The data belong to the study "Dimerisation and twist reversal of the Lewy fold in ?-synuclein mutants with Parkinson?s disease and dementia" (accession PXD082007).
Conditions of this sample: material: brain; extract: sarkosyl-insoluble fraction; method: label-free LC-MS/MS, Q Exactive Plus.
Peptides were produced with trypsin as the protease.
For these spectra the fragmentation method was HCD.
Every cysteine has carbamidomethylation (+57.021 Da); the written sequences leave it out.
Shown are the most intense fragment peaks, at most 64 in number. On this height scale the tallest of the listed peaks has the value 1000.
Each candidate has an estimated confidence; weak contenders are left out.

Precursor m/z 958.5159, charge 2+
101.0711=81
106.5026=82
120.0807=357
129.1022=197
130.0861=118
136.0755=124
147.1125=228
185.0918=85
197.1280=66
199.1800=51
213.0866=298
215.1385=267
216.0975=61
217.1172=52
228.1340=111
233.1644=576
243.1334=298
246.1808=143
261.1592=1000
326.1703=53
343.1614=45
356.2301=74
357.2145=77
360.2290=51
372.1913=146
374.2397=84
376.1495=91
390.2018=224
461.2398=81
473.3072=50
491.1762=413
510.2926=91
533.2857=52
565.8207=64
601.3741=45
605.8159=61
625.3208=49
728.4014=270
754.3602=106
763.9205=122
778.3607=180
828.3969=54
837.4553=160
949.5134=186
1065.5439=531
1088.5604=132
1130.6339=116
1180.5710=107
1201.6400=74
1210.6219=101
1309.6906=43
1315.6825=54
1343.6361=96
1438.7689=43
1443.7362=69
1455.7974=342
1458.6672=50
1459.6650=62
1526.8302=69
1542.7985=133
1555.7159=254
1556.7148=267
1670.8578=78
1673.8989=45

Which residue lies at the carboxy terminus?
Lysine (K)

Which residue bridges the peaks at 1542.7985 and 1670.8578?
Delta = 128.0593; match: glutamine (Q) (residue mass 128.0586).

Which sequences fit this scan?
EIFAPLDERMLGAVQVK
How sure: 99%

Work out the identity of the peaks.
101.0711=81 Q immonium
106.5026=82 ?
120.0807=357 F immonium
129.1022=197 y(1)-H2O
130.0861=118 y(1)-NH3
136.0755=124 ?
147.1125=228 y(1)
185.0918=85 ?
197.1280=66 ?
199.1800=51 ?
213.0866=298 ?
215.1385=267 a(2)
216.0975=61 ?
217.1172=52 ?
228.1340=111 GAV internal
233.1644=576 ?
243.1334=298 b(2)
246.1808=143 y(2)
261.1592=1000 ?
326.1703=53 PLD internal
343.1614=45 ?
356.2301=74 y(3)-H2O
357.2145=77 y(3)-NH3
360.2290=51 ?
372.1913=146 b(3)-H2O
374.2397=84 y(3)
376.1495=91 ?
390.2018=224 b(3)
461.2398=81 b(4)
473.3072=50 y(4)
491.1762=413 ?
510.2926=91 ?
533.2857=52 ?
565.8207=64 y(10)++
601.3741=45 ?
605.8159=61 ?
625.3208=49 ?
728.4014=270 y(13)++
754.3602=106 ?
763.9205=122 y(14)++
778.3607=180 ?
828.3969=54 ?
837.4553=160 y(15)++
949.5134=186 prec-H2O++
1065.5439=531 ?
1088.5604=132 ?
1130.6339=116 y(10)
1180.5710=107 ?
1201.6400=74 ?
1210.6219=101 ?
1309.6906=43 ?
1315.6825=54 ?
1343.6361=96 ?
1438.7689=43 y(13)-NH3
1443.7362=69 b(13)
1455.7974=342 y(13)
1458.6672=50 ?
1459.6650=62 ?
1526.8302=69 y(14)
1542.7985=133 b(14)
1555.7159=254 ?
1556.7148=267 ?
1670.8578=78 b(15)
1673.8989=45 y(15)

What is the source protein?
Syntaxin-binding protein 6 (STXBP6, Q8NFX7), residues 10 to 26.

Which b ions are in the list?
b2, b3, b4, b13, b14 and b15.

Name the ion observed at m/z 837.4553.
m/z 837.4553 is assigned as y(15)++, that is, the last 15 residues (FAPLDERMLGAVQVK), charge 2+.